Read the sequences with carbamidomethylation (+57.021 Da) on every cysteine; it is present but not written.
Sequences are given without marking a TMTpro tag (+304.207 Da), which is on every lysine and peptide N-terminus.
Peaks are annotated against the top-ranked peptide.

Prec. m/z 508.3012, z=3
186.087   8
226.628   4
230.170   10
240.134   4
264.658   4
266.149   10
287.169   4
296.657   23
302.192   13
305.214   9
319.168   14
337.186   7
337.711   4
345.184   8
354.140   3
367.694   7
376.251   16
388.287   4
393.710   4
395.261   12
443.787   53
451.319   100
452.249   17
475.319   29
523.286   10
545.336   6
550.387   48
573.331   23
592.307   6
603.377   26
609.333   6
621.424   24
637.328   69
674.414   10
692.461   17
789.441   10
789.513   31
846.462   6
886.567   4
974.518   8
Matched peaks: 451.319 [y1+ +K] | 550.387 [y2+ +V] | 621.424 [y3+ +A] | 789.513 [y5+ +AP] | 395.261 [y5++] | 886.567 [y6+ +P] | 443.787 [y6++] | 452.249 [b1+ +M(ox)] | 637.328 [b3+ +QG] | 573.331 [b3-CH4SO+] | 609.333 [a3+] | 186.087 [internal QG] | 240.134 [internal APA] | 266.149 [internal PAP] | 337.186 [internal PAPA] | 305.214 [intact tag]
Best hit: M(ox)QGPAPAVK, 55% or M(ox)QGAPPAVK, 20%
The order of two neighbouring residues is in doubt.
Precursor neutral mass: 1521.882 Da

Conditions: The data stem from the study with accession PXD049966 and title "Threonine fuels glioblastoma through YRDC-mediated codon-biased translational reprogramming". The biological source of the sample is Homo sapiens. Conditions of this sample: strain: GSC456; material: glioblastoma stem cells; health: glioblastoma; fraction: 04. Cleavage enzyme: trypsin. Precursors were fragmented using HCD; instrument: Orbitrap Fusion Lumos.